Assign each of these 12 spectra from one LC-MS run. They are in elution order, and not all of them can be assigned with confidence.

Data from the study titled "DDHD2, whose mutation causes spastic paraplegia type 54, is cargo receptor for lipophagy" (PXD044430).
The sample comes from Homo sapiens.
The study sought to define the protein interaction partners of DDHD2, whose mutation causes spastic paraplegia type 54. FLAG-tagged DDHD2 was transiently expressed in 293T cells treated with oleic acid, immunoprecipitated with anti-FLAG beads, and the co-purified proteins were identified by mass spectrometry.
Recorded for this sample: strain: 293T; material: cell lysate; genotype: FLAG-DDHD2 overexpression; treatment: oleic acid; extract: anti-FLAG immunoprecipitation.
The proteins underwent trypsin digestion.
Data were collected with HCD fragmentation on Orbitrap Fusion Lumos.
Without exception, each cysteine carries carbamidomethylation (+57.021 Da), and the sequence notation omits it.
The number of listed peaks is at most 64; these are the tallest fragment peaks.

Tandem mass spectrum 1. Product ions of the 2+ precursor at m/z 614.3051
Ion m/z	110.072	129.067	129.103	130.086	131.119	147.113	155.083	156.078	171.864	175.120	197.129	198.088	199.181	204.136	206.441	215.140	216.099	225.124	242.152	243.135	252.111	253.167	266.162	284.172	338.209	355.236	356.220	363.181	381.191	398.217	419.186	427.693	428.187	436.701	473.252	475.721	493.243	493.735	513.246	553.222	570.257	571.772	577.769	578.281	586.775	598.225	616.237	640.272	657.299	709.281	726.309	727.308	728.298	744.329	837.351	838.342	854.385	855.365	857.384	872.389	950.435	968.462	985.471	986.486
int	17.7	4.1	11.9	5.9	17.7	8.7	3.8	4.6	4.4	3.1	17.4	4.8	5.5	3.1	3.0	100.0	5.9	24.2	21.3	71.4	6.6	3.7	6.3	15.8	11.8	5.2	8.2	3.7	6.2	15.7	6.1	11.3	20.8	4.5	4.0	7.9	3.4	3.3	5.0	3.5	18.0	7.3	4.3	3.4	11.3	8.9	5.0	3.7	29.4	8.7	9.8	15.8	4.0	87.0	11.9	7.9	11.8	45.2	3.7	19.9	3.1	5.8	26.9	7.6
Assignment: ELLQSSGDNHK 0.99
Fragment assignments: a2 at 215.140 | y7 at 744.329 | b2 at 243.135 | y8-17 at 855.365 | y6 at 657.299 | y9 at 985.471 | b2-18 at 225.124 | LQ internal at 242.152 | y8-17^2+ at 428.187 | y8 at 872.389 | y5 at 570.257 | Imm-H at 110.072 | y2 at 284.172 | y7-17 at 727.308 | y3 at 398.217 | y1-18 at 129.103 | b3-18 at 338.209 | y8-18 at 854.385 | y8-18^2+ at 427.693 | y7-18 at 726.309 | y1 at 147.113 | b3 at 356.220 | NH internal at 252.111 | y2-18 at 266.162 | y3-17 at 381.191 | QS internal at 216.099 | y1-17 at 130.086 | y9-17 at 968.462 | LLQ internal at 355.236 | y4 at 513.246 | QS-18 internal at 198.088 | y8^2+ at 436.701 | y6-17 at 640.272 | y9^2+ at 493.243

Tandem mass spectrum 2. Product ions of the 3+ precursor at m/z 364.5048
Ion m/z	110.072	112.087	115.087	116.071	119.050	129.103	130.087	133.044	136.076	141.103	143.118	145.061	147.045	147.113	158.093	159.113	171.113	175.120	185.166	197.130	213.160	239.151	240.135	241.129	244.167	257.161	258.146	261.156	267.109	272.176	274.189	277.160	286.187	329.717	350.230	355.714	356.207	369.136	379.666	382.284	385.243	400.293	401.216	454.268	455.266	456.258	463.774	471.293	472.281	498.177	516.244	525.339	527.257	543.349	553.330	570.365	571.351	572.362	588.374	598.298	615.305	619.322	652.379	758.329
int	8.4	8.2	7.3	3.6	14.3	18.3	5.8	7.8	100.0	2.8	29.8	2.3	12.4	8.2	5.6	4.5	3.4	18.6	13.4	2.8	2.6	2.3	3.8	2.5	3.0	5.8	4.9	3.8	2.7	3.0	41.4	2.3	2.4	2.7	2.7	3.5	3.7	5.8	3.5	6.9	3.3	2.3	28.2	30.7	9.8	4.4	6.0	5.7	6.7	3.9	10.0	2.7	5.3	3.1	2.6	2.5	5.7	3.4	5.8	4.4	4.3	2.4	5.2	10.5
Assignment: YGICAHENK 0.98
Fragment assignments: Imm-Y at 136.076 | y1-18 at 129.103 | y6 at 758.329 | Imm-H at 110.072 | y1 at 147.113 | Imm-C(cam) at 133.044 | CAH internal at 369.136 | y1-17 at 130.087 | y4 at 527.257 | y5 at 598.298 | CAHE internal at 498.177 | y2 at 261.156 | y6^2+ at 379.666

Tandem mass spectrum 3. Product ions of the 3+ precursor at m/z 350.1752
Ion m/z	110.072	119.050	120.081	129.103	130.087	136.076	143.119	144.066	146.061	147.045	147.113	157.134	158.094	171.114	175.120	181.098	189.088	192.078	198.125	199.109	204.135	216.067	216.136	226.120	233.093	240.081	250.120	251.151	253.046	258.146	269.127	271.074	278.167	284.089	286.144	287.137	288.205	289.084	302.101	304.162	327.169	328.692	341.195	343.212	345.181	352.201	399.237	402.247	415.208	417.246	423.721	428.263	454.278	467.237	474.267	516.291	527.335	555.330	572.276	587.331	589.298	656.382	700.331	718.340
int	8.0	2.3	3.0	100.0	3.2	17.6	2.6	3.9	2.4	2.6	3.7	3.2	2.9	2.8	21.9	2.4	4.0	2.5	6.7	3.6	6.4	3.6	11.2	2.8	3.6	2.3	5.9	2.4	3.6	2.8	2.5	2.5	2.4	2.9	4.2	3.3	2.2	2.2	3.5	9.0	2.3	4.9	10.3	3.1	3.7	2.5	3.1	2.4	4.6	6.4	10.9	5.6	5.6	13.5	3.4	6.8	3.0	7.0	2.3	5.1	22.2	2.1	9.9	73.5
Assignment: NYDTTIHGK 0.99
Fragment assignments: y1-18 at 129.103 | Imm-Y at 136.076 | y3 at 341.195 | Imm-H at 110.072 | y5 at 555.330 | y2 at 204.135 | a2 at 250.120 | y4 at 454.278 | y6^2+ at 328.692 | y1 at 147.113 | y1-17 at 130.087 | y5^2+ at 278.167 | y6 at 656.382

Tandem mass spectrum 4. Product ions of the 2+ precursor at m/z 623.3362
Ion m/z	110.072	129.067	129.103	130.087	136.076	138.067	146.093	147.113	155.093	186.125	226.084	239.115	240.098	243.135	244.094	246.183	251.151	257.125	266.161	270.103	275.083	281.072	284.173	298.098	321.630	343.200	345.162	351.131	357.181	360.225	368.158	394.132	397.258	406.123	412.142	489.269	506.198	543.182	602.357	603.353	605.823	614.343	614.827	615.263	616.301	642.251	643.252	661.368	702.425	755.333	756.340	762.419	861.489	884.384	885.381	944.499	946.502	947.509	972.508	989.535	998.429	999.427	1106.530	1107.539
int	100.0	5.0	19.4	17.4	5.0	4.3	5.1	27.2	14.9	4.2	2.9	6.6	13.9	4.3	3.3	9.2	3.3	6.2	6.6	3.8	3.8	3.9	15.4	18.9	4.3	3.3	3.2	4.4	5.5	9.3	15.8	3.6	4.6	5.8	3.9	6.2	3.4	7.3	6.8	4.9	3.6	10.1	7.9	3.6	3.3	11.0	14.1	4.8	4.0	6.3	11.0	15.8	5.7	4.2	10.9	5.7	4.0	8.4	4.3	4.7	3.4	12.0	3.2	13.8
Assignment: QQQVTTYLHK 0.99
Fragment assignments: Imm-H at 110.072 | y1 at 147.113 | y1-18 at 129.103 | y1-17 at 130.087 | b3-17 at 368.158 | y6 at 762.419 | y2 at 284.173 | b2-17 at 240.098 | p-17^2+ at 614.827 | b2-18 at 239.115 | y2-18 at 266.161 | b2 at 257.125 | y7 at 861.489 | Imm-Y at 136.076 | y5 at 661.368 | y3 at 397.258 | LH internal at 251.151
Probable co-eluting peptide: HCNMVLENVK/2 at m/z 622.31, with y2 at 246.183 | b2 at 298.098 | y3 at 360.225 | b3 at 412.142 | y4 at 489.269 | b4 at 543.182 | y5 at 602.357 | b5 at 642.251 | b6 at 755.333 | b7 at 884.384 | y8 at 946.502 | b8 at 998.429

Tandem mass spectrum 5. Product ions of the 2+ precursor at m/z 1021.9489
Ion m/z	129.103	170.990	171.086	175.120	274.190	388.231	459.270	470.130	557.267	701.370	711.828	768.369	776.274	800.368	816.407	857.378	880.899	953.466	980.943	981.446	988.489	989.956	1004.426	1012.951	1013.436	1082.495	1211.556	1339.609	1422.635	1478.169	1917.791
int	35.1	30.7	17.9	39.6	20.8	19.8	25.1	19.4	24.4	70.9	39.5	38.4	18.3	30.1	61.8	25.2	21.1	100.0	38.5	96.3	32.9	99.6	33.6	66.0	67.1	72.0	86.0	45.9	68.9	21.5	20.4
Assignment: EAENLM[Oxidation]QEEHDNQANVR 0.99
Fragment assignments: y8 at 953.466 | p-64^2+ at 989.956 | y10 at 1211.556 | y9 at 1082.495 | y6 at 701.370 | p-17^2+ at 1013.436 | p-18^2+ at 1012.951 | y7 at 816.407 | y11 at 1339.609 | y1 at 175.120 | y13-64^2+ at 768.369 | y13^2+ at 800.368 | y14^2+ at 857.378 | y4 at 459.270 | b5 at 557.267 | y2 at 274.190 | y3 at 388.231

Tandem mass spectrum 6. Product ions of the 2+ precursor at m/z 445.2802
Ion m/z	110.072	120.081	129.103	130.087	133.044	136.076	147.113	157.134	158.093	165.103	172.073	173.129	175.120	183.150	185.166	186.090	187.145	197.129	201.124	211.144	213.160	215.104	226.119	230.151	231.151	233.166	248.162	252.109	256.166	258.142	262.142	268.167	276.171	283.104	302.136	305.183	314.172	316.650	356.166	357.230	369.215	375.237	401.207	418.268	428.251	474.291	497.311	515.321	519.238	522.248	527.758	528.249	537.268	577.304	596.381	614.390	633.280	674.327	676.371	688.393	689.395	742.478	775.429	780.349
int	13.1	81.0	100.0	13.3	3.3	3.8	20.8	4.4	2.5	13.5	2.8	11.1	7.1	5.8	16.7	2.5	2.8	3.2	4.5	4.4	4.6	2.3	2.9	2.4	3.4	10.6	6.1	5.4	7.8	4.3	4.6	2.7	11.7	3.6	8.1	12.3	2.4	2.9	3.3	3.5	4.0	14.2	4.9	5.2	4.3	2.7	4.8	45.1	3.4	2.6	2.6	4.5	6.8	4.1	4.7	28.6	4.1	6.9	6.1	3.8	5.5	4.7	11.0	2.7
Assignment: FKVPLGTK 0.99
Fragment assignments: y1-18 at 129.103 | Imm-F at 120.081 | y5 at 515.321 | y6 at 614.390 | y1 at 147.113 | b3 at 375.237 | y1-17 at 130.087 | y3 at 305.183 | b2 at 276.171 | y2 at 248.162 | PL-28 internal at 183.150 | y4 at 418.268 | y5-18 at 497.311 | y6-18 at 596.381 | y7 at 742.478 | y4-17^2+ at 201.124 | PL internal at 211.144 | PLGT internal at 369.215 | b3-18 at 357.230 | VP internal at 197.129 | PLG internal at 268.167 | y2-18 at 230.151

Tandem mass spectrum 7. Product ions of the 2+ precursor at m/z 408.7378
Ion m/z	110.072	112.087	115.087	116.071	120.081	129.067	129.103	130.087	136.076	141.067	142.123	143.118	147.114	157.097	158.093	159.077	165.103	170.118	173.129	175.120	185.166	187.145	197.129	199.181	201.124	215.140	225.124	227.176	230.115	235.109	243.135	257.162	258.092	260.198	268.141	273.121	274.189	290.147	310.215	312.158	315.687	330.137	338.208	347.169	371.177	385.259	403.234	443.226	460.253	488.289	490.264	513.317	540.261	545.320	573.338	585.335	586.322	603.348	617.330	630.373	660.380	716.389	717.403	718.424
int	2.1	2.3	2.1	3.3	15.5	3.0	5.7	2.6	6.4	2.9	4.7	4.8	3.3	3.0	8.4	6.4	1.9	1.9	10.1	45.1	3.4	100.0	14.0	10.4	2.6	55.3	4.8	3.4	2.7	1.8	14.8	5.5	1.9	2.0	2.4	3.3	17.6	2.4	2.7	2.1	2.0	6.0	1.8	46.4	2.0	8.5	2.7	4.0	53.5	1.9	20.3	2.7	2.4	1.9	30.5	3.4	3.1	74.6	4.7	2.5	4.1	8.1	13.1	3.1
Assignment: unassigned

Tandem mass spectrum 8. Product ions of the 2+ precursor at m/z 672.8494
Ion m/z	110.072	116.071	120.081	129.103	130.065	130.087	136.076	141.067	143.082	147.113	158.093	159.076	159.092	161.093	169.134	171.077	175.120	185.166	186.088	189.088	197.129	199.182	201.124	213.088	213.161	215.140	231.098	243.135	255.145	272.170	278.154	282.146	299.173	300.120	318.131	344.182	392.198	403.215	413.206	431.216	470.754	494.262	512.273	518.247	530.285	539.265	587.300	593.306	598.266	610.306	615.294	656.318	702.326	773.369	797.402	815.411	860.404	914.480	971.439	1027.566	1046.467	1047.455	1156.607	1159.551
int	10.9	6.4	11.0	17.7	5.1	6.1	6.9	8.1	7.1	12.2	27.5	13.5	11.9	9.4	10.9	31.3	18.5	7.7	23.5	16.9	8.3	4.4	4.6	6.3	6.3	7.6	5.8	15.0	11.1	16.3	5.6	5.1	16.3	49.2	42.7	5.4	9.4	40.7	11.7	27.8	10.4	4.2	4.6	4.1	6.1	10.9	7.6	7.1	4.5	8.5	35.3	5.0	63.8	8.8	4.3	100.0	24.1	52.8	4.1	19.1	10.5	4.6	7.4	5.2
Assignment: STELVLSPDMPR 0.99
Fragment assignments: y7 at 815.411 | y6 at 702.326 | y8 at 914.480 | b3-18 at 300.120 | b3 at 318.131 | y3 at 403.215 | y5 at 615.294 | b2-18 at 171.077 | b4 at 431.216 | y1-17 at 158.093 | y9 at 1027.566 | y1 at 175.120 | b2 at 189.088 | y2 at 272.170 | EL internal at 243.135 | b4-18 at 413.206 | y2-17 at 255.145 | a2 at 161.093 | LV-28 internal at 185.166 | EL-28 internal at 215.140 | y10 at 1156.607 | LV internal at 213.161 | PD internal at 213.088 | b5 at 530.285 | TE internal at 231.098 | TEL internal at 344.182 | b5-18 at 512.273 | LS internal at 201.124 | y5-17 at 598.266 | y7-18 at 797.402

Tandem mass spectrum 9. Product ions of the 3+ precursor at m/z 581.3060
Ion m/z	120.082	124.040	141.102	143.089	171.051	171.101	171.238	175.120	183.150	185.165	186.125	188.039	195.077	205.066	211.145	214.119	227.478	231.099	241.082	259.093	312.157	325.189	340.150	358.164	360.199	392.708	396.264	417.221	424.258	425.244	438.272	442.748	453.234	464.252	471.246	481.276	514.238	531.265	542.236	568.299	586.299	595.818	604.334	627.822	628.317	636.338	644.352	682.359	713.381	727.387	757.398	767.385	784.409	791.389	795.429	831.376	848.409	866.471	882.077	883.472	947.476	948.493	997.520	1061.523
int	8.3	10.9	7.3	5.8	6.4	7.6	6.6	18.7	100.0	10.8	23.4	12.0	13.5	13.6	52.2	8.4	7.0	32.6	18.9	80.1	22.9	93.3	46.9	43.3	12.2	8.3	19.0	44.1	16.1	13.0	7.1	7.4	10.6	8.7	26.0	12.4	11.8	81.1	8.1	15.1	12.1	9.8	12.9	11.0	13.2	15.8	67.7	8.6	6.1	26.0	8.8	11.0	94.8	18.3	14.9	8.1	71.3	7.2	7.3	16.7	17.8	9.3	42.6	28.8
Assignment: EEVLPINVGM[Oxidation]LNGGQR 0.99
Fragment assignments: LP-28 internal at 183.150 | y8-64 at 784.409 | PIN internal at 325.189 | y5 at 531.265 | b2 at 259.093 | y8 at 848.409 | y6 at 644.352 | LP internal at 211.145 | b3-18 at 340.150 | y4 at 417.221 | b3 at 358.164 | y10-64 at 997.520 | a2 at 231.099 | y10 at 1061.523 | b4 at 471.246 | y7-64 at 727.387 | NV-28 internal at 186.125 | b2-18 at 241.082 | y1 at 175.120 | y7 at 791.389 | y9 at 947.476 | y9-64 at 883.472 | PINV internal at 424.258 | y12^2+ at 636.338 | b5 at 568.299 | b7 at 795.429 | GM[Oxidation] internal at 205.066 | PINVGM[Oxidation] internal at 628.317 | y12-64^2+ at 604.334 | PINVG internal at 481.276 | y3 at 360.199 | y5-17 at 514.238 | y12-17^2+ at 627.822 | b4-18 at 453.234 | NV internal at 214.119 | y8-17 at 831.376 | LPIN internal at 438.272

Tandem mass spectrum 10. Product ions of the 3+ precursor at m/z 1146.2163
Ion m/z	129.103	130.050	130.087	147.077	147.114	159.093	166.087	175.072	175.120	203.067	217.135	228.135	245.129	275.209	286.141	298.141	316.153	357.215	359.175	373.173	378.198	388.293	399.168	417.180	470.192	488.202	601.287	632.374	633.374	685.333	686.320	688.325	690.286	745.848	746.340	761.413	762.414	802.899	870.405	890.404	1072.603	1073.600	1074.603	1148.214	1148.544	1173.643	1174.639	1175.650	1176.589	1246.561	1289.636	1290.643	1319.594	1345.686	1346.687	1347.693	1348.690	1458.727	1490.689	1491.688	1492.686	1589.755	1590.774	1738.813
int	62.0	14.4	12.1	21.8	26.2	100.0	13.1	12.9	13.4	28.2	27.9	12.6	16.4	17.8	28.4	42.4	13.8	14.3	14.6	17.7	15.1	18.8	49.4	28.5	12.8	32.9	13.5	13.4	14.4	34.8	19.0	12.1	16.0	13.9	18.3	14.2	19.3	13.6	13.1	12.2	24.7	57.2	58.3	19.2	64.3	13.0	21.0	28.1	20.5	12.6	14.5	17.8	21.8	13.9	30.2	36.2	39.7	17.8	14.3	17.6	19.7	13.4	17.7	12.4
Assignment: DSLGDIDSEKDSLNIVM[Oxidation]DQGDTPTLEEDLKK 0.90
Fragment assignments: y1-18 at 129.103 | b3-18 at 298.141 | b5 at 488.202 | LGD internal at 286.141 | b2 at 203.067 | y1 at 147.114 | y9 at 1072.603 | y3 at 388.293 | y2 at 275.209 | b4 at 373.173 | DLK internal at 357.215 | y6 at 761.413 | y12 at 1345.686 | b3 at 316.153 | b6 at 601.287 | y10 at 1173.643 | a2 at 175.072 | b5-18 at 470.192 | b13^2+ at 688.325 | y1-17 at 130.087

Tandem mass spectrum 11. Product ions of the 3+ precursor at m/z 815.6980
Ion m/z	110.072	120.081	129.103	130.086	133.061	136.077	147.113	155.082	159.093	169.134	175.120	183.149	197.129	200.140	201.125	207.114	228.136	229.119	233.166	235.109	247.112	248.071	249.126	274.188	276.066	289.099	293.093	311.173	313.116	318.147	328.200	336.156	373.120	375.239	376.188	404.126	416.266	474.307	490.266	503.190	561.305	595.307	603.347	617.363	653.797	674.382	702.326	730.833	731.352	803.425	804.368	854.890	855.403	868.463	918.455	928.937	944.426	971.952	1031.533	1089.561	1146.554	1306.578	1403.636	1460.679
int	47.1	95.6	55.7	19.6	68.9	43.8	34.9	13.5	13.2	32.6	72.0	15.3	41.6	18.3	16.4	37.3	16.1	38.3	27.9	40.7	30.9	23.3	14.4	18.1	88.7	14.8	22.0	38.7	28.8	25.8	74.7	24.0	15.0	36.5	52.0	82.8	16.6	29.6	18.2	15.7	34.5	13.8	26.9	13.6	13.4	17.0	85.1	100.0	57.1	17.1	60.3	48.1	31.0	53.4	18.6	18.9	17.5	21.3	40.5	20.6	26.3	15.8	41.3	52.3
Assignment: DCQVSFTFGPCDYHQEVSLR 0.99
Fragment assignments: y12^2+ at 730.833 | Imm-F at 120.081 | b2 at 276.066 | y11^2+ at 702.326 | b3 at 404.126 | y1 at 175.120 | y13^2+ at 804.368 | y7 at 868.463 | y12 at 1460.679 | y14^2+ at 854.890 | Imm-H at 110.072 | Imm-Y at 136.077 | y11 at 1403.636 | SF internal at 235.109 | y8 at 1031.533 | EV internal at 229.119 | SF-28 internal at 207.114 | y3 at 375.239 | y4 at 474.307 | y5 at 603.347 | y9 at 1146.554 | SFT-18 internal at 318.147 | SFT internal at 336.156 | a2 at 248.071 | y16^2+ at 971.952 | QV-28 internal at 200.140 | SL internal at 201.125 | QV internal at 228.136 | y10 at 1306.578 | b4 at 503.190 | PCD internal at 373.120 | CQ internal at 289.099 | FT internal at 249.126 | GP internal at 155.082 | y10^2+ at 653.797

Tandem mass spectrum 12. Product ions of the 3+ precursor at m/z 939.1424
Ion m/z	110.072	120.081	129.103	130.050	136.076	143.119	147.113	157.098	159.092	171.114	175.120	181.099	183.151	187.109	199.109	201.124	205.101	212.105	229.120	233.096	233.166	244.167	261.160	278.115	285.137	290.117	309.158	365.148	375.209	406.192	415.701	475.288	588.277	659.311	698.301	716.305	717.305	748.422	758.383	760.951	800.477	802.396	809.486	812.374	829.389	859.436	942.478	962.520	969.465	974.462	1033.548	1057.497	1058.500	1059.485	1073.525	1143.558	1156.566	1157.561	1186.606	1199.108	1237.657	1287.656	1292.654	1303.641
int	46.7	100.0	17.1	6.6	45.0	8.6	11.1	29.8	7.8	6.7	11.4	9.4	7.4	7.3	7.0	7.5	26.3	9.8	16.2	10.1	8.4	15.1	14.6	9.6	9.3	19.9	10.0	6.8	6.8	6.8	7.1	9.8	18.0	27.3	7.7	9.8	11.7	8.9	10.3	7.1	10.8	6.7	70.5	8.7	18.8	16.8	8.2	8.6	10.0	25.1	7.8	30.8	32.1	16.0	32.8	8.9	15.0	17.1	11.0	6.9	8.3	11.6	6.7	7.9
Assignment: TMGLQTVFTDHSLFGFADVSSVLTNK 0.90
Fragment assignments: Imm-F at 120.081 | Imm-H at 110.072 | a2 at 205.101 | b3 at 290.117 | y1-18 at 129.103 | y2 at 261.160 | y1 at 147.113 | b2 at 233.096 | y4 at 475.288 | y7 at 748.422 | y9 at 962.520 | y12 at 1237.657 | y10 at 1033.548